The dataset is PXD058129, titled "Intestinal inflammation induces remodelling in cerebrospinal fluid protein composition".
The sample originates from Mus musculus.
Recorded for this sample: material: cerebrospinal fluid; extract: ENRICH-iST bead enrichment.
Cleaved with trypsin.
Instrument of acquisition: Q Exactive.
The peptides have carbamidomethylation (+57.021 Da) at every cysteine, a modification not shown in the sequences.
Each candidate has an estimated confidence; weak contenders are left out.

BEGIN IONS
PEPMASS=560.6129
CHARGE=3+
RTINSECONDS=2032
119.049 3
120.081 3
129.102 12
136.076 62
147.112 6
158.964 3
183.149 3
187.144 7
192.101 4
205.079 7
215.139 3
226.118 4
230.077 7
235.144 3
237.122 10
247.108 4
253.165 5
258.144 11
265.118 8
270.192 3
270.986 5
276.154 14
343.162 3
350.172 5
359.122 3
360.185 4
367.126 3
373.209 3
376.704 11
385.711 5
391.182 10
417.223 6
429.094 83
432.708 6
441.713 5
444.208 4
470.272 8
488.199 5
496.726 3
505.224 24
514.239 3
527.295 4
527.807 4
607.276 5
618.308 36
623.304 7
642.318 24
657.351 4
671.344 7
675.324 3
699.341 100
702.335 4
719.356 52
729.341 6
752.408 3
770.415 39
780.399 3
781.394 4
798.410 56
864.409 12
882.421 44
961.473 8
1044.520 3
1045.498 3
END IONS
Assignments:
y1 147.112
y2 276.154
y3 391.182
y4 505.224
y5 618.308
y6 719.356
y6 2+ 360.185
y7 882.421
y7 2+ 441.713
b2 270.192
b4 470.272
b5 527.295
b6 642.318
b7 699.341
b7 2+ 350.172
b8 798.410
b9 961.473
y1-H2O 129.102
y2-H2O 258.144
y4-NH3 488.199
y6-NH3 702.335
y7-H2O 864.409
y7-H2O 2+ 432.708
b2-NH3 253.165
b8-H2O 780.399
b10-NH3 1045.498
a7 671.344
a8 770.415
internal TL-CO 187.144
internal TL 215.139
internal ND 230.077
internal YT-CO 237.122
internal YT-H2O 247.108
internal YT 265.118
internal LND 343.162
internal NDE 359.122
internal TLND 444.208
Y immonium 136.076
Top hit: LRAEGDGVYTLNDEK, probability 0.99
Modifications: none
Calculated mass: 1678.8162 Da
Error: +0.4 ppm
Explained intensity: 77%
Backbone bonds with an ion: 12 of 14
Taxon: Mus musculus
Measured neutral mass: 1678.817 Da
Order not fixed by the main ion series: L1-R2, A3-E4